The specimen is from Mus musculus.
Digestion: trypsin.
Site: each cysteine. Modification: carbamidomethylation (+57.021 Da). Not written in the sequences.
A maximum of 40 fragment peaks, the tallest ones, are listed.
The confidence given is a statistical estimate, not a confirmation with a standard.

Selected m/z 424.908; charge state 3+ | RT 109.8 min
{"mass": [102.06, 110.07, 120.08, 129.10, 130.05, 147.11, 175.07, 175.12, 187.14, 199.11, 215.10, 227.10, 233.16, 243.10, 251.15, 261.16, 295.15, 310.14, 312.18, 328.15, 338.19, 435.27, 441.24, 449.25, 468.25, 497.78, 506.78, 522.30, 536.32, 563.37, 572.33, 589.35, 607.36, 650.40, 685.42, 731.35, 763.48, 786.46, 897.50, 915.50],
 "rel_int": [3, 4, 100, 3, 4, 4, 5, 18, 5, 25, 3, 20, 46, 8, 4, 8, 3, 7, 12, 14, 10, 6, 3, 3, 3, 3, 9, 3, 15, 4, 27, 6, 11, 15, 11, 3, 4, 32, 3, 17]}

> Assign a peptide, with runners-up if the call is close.
FLPETIFLHR, 0.99

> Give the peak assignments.
- 175.12: y1+
- 312.18: y2+
- 572.33: y4+
- 685.42: y5+
- 786.46: y6+
- 915.50: y7+
- 506.78: y8++
- 338.19: y8+++
- 261.16: b2+
- 897.50: y7-H2O+
- 449.25: y7-H2O++
- 497.78: y8-H2O++
- 233.16: a2+
- 199.11: internal PE-CO
- 227.10: internal PE
- 251.15: internal LH
- 310.14: internal PET-H2O
- 328.15: internal PET
- 441.24: internal LPET
- 102.06: immonium E
- 110.07: immonium H
- 120.08: immonium F